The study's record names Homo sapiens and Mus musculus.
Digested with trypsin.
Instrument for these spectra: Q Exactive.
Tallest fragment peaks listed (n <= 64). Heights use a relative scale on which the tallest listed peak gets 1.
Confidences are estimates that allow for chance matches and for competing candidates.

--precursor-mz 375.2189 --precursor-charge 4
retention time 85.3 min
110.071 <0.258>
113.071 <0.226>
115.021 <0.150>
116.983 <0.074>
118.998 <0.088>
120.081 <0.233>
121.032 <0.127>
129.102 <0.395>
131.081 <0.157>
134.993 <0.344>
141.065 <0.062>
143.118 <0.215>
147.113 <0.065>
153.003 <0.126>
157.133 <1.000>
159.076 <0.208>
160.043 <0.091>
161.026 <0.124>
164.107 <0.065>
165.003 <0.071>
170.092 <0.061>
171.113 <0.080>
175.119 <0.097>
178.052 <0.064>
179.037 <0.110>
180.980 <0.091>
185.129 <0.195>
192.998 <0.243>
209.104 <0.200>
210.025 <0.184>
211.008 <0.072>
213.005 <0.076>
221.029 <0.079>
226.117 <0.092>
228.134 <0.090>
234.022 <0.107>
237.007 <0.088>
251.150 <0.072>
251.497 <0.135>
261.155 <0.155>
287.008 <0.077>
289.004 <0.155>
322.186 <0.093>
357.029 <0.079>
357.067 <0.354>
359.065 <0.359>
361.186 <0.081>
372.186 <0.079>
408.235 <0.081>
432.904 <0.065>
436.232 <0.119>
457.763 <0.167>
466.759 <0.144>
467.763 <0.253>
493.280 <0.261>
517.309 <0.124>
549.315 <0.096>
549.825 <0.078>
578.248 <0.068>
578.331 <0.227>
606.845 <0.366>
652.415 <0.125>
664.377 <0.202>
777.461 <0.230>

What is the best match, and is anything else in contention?
ALTGGIAHLFKQNK [high]

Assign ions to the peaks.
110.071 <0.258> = H immonium
113.071 <0.226> = ?
115.021 <0.150> = ?
116.983 <0.074> = ?
118.998 <0.088> = ?
120.081 <0.233> = F immonium
121.032 <0.127> = ?
129.102 <0.395> = y1-H2O
131.081 <0.157> = y2++
134.993 <0.344> = ?
141.065 <0.062> = ?
143.118 <0.215> = ?
147.113 <0.065> = y1
153.003 <0.126> = ?
157.133 <1.000> = a2
159.076 <0.208> = ?
160.043 <0.091> = ?
161.026 <0.124> = ?
164.107 <0.065> = ?
165.003 <0.071> = ?
170.092 <0.061> = ?
171.113 <0.080> = ?
175.119 <0.097> = ?
178.052 <0.064> = ?
179.037 <0.110> = ?
180.980 <0.091> = ?
185.129 <0.195> = b2
192.998 <0.243> = ?
209.104 <0.200> = ?
210.025 <0.184> = ?
211.008 <0.072> = ?
213.005 <0.076> = ?
221.029 <0.079> = ?
226.117 <0.092> = ?
228.134 <0.090> = int. GGI
234.022 <0.107> = ?
237.007 <0.088> = ?
251.150 <0.072> = ?
251.497 <0.135> = ?
261.155 <0.155> = y2
287.008 <0.077> = ?
289.004 <0.155> = ?
322.186 <0.093> = int. IAH
357.029 <0.079> = ?
357.067 <0.354> = ?
359.065 <0.359> = ?
361.186 <0.081> = ?
372.186 <0.079> = y3-NH3
408.235 <0.081> = ?
432.904 <0.065> = ?
436.232 <0.119> = ?
457.763 <0.167> = y7++
466.759 <0.144> = ?
467.763 <0.253> = ?
493.280 <0.261> = y8++
517.309 <0.124> = y4
549.315 <0.096> = ?
549.825 <0.078> = y9++
578.248 <0.068> = ?
578.331 <0.227> = y10++
606.845 <0.366> = y11++
652.415 <0.125> = ?
664.377 <0.202> = y5
777.461 <0.230> = y6

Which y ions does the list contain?
y1, y2, y4, y5, y6, y7, y8, y9, y10 and y11.

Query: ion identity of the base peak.
The peak at m/z 157.133 belongs to a2, i.e. the first 2 residues (AL), charge 1+, minus CO.

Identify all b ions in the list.
b2.